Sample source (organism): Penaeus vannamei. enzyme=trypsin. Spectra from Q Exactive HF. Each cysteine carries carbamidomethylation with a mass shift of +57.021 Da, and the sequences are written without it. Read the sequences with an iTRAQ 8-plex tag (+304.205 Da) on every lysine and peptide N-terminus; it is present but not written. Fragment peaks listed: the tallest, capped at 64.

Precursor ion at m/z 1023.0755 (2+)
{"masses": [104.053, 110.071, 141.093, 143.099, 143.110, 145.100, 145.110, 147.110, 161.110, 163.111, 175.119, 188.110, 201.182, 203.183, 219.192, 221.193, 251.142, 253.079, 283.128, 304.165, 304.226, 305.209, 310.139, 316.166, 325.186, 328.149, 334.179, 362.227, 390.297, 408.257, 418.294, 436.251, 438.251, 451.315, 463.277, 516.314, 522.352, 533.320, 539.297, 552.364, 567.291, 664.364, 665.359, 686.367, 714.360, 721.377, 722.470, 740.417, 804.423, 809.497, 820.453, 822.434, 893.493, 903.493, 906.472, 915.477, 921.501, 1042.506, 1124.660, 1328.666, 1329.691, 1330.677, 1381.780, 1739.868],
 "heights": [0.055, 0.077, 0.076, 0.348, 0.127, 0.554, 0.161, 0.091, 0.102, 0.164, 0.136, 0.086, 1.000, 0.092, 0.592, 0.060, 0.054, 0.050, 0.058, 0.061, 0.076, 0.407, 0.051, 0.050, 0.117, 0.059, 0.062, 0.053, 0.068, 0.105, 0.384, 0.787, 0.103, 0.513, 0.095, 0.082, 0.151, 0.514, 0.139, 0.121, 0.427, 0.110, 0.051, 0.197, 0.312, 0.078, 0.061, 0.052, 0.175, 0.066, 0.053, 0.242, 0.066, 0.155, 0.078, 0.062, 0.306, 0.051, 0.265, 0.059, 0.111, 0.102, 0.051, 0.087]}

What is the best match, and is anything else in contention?
IDMGTVPAFSGLTK (secure)

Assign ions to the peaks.
451.315 y1 +K; 552.364 y2 +T; 722.470 y4 +GL; 809.497 y5 +S; 1124.660 y8 +PAF; 1381.780 y11 +GTV; 418.294 b1 +I; 533.320 b2 +D; 664.364 b3 +M; 721.377 b4 +G; 822.434 b5 +T; 921.501 b6 +V; 804.423 b5-H2O; 903.493 b6-H2O; 390.297 a1; 316.166 internal-PAF; 104.053 Imm-M; 305.209 whole tag

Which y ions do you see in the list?
y1, y2, y4, y5, y8 and y11.

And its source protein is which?
4F2 cell-surface antigen heavy chain (C7M84_018064, A0A3R7PZ26), residues 34 to 47.

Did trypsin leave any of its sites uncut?
None.

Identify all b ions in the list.
b1, b2, b3, b4, b5 and b6.